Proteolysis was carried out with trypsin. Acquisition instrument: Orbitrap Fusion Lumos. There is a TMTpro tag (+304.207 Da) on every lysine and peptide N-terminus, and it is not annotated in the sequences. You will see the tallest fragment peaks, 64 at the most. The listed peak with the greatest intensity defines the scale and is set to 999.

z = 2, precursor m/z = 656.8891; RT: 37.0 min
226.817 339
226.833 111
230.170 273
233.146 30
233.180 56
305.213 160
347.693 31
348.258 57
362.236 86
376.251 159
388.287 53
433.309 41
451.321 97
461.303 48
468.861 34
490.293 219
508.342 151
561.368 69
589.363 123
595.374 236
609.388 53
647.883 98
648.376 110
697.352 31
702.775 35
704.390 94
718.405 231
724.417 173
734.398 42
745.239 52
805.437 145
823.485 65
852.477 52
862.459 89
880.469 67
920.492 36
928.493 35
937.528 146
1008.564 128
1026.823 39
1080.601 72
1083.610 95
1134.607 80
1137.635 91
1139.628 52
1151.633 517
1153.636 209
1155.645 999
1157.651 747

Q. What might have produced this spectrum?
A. {"ANVESGK": 0.99}

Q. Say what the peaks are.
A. 451.321 -> y1; 508.342 -> y2; 595.374 -> y3; 724.417 -> y4; 823.485 -> y5; 937.528 -> y6; 376.251 -> b1; 490.293 -> b2; 589.363 -> b3; 718.405 -> b4; 805.437 -> b5; 862.459 -> b6; 433.309 -> y1-H2O; 348.258 -> a1; 561.368 -> a3; 647.883 -> parent-H2O++; 648.376 -> parent-NH3++; 305.213 -> tag ion

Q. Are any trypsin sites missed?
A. Zero missed sites.

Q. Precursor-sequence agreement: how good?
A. -0.5 ppm, based on a calculated m/z of 656.8895.

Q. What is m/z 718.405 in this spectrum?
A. The peak at m/z 718.405 is the ion b4, which here means the first 4 residues (ANVE), charge 1+.

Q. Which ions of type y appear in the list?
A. y1, y2, y3, y4, y5 and y6.